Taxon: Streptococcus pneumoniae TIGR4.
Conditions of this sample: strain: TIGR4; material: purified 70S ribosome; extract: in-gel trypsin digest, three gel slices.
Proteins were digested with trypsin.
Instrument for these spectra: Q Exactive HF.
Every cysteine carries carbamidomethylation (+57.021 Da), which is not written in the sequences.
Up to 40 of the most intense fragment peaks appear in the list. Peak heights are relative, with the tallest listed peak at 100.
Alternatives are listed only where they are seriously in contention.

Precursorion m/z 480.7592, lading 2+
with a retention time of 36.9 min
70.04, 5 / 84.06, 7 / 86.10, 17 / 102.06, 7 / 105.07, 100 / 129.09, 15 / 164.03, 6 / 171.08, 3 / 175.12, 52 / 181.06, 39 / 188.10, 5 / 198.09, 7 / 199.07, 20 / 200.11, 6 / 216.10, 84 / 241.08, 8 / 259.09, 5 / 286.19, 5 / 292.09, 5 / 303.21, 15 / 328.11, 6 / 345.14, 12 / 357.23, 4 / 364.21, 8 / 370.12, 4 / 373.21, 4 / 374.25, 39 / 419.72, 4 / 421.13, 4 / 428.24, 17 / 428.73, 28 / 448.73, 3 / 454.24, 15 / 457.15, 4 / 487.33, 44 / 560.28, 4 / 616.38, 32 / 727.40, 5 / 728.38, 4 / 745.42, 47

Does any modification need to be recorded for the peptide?
None.

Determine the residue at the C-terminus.
Arginine (R).

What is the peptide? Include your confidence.
SQEELAKR [99%]

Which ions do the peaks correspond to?
y1 at 175.12, y2 at 303.21, y3 at 374.25, y4 at 487.33, y5 at 616.38, y6 at 745.42, y6²⁺ at 373.21, b2 at 216.10, b3 at 345.14, y2-NH3 at 286.19, y3-NH3 at 357.23, y6-H2O at 727.40, y6-H2O²⁺ at 364.21, y7-H2O²⁺ at 428.24, y7-NH3²⁺ at 428.73, b2-H2O at 198.09, b2-NH3 at 199.07, b3-NH3 at 328.11, b4-NH3 at 457.15, a2 at 188.10, internal EE-H2O at 241.08, internal EE at 259.09, imm L/I at 86.10, imm E at 102.06

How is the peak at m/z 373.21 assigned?
The ion y6²⁺ accounts for m/z 373.21: the last 6 residues (EELAKR), charge 2+.